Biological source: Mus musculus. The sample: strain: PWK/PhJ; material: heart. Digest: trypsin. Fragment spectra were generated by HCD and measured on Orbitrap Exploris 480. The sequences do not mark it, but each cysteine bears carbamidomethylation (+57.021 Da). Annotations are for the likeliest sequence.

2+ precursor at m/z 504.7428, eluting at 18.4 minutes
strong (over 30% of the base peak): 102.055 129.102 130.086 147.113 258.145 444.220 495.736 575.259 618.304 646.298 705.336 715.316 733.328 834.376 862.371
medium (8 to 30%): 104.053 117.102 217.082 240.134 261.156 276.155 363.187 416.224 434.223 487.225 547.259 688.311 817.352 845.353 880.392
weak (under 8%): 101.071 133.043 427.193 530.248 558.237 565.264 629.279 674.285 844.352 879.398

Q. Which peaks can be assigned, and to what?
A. 147.113 y1 +K, 276.155 y2 +E, 363.187 y3 +S, 434.223 y4 +A, 565.264 y5 +M, 444.220 b4, 575.259 b5 +M, 646.298 b6 +A, 733.328 b7 +S, 862.371 b8 +E, 129.102 y1-H2O, 130.086 y1-NH3, 258.145 y2-H2O, 427.193 b4-NH3, 558.237 b5-NH3, 715.316 b7-H2O, 416.224 a4, 618.304 a6, 705.336 a7, 834.376 a8, 495.736 prec-H2O^2+, 217.082 int SE, 102.055 immonium E, 104.053 immonium M

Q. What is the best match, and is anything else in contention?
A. RASEMASEK
Confidence: firm
Could also be: none

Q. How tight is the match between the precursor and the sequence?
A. Calculated m/z: 504.7426; error: +0.4 ppm.

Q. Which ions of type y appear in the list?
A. y1, y2, y3, y4 and y5.

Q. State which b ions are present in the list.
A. b4, b5, b6, b7 and b8.

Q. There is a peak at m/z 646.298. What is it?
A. The signal at m/z 646.298 is annotated b6: the first 6 residues (RASEMA), charge 1+.